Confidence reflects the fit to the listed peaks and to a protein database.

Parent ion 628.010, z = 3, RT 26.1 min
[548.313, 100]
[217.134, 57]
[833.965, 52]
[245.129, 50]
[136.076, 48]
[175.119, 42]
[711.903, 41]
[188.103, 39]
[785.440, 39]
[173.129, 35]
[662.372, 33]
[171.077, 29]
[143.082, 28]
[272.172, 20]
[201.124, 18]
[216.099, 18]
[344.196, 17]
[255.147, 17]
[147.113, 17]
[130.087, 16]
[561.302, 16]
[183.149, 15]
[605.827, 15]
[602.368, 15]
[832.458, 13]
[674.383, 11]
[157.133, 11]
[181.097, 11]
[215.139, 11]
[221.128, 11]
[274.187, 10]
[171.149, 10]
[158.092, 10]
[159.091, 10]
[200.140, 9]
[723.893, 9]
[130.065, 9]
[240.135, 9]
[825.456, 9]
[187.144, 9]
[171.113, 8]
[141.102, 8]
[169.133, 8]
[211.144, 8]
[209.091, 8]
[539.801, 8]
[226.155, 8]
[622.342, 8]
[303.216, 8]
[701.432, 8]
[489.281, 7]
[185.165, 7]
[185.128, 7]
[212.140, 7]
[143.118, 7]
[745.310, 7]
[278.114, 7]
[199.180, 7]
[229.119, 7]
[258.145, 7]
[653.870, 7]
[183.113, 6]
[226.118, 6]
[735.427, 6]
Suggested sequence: NTPFVLDGFRIHNVPR
Certainty: firm
PTMs: none
Chemical formula: C86H132N26O22
Intensity explained: 54%
Bonds covered: 10 of 15
Taxon: Nitrospira moscoviensis
Residues the ladder does not order: N1-T2, G8-R10, H12-V14
Peaks accounted for:
ion	m/z
y1-17	158.092
y1	175.119
a2	188.103
int LD-28	201.124
b2	216.099
int PF-28	217.134
int LD	229.119
int PF	245.129
y2-17	255.147
y2	272.172
int PFV	344.196
y9-17^2	539.801
y9^2	548.313
y10^2	605.827
y5	622.342
y11^2	662.372
y12^2	711.903
y6	735.427
y13^2	785.440
y14-17^2	825.456
y14^2	833.965

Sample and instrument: Sample from Nitrospira moscoviensis. Conditions of this sample: strain: M-1; genome: NZ_CP011801.1; material: cells; medium: NOB mineral salts medium with nitrite; setting: membrane bioreactor, steady state; extract: membrane protein fraction (DDM solubilised). Protease used: trypsin. The spectra were recorded on Q Exactive.